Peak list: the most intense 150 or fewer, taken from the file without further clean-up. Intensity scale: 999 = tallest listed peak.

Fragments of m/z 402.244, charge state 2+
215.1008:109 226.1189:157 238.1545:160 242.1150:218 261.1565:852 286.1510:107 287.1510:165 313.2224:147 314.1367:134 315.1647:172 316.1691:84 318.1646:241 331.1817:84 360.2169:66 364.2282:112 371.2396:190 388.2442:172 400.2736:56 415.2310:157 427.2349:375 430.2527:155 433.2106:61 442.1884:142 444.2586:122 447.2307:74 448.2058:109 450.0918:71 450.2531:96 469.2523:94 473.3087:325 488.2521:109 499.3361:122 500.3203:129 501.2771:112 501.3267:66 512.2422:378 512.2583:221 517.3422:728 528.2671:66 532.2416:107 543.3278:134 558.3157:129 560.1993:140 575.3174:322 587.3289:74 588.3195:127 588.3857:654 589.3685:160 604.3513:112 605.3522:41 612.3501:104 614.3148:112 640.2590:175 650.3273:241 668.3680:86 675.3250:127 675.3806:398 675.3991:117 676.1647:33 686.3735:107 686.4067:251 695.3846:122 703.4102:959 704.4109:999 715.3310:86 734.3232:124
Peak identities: 261.1565: y(2) +NK, 473.3087: y(4) +LV, 604.3513: y(5) +M, 675.3806: y(6) +A, 331.1817: b(3) +KAM, 444.2586: b(4) +L, 543.3278: b(5) +V, 587.3289: y(5)-NH3, 427.2349: b(4)-NH3, 605.3522: y(5) iso1
Top hit: KAMLVNK
Probability correct: 0.95
Modifications: none
Chemical formula: C35H66N10O9S
Theoretical neutral mass: 802.4735 Da
Bond coverage: 5 of 6
Protein: Homogentisate 1,2-dioxygenase (SAMN05444388_10987, A0A1M5S2T9)
Organism: Flavobacterium johnsoniae

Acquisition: Taxon: Flavobacterium johnsoniae. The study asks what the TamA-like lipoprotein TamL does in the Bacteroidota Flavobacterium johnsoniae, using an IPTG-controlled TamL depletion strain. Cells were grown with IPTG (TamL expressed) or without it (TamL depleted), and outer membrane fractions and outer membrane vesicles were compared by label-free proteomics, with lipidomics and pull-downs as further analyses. Conditions of this sample: medium: CYE medium. Enzymatic digestion was performed using trypsin. Instrument | timsTOF Pro.